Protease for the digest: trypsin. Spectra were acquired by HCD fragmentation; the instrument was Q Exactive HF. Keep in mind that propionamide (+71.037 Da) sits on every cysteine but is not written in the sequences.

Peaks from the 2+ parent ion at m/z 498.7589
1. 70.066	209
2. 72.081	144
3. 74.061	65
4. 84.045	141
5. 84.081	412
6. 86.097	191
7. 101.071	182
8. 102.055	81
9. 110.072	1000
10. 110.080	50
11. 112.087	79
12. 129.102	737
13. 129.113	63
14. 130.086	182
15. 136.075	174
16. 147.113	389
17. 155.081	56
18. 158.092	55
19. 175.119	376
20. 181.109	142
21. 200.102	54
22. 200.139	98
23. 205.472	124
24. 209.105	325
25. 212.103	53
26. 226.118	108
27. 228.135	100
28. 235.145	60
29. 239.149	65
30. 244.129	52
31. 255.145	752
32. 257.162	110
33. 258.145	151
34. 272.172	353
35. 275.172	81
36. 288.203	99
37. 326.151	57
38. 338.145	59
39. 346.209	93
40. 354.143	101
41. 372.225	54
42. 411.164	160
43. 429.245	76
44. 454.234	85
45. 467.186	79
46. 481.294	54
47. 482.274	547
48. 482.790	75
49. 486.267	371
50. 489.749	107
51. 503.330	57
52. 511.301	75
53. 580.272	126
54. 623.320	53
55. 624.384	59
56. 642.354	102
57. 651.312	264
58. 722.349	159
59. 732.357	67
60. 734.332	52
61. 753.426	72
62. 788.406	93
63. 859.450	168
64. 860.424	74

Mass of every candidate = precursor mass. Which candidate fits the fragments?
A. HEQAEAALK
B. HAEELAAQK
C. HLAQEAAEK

The peptide is HAEELAAQK (B). Matched b and y ions: 2 for A, 11 for B and 2 for C.

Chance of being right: 0.99
Peak labels: immonium H 110.07 | y1-H2O 129.10 | immonium K-NH3 84.08 | y1 147.11 | b2 209.11 | b6 651.31 | immonium L/I 86.10 | immonium Q 101.07 | y1-NH3 130.09 | y8 859.45 | b7 722.35 | y2-NH3 258.15 | a2 181.11 | immonium E-H2O 84.05 | b5 580.27 | y2-H2O 257.16 | precursor-H2O++ 489.75 | y6-NH3 642.35 | y7 788.41 | y3 346.21 | y2 275.17 | immonium E 102.06 | b4 467.19 | b3 338.15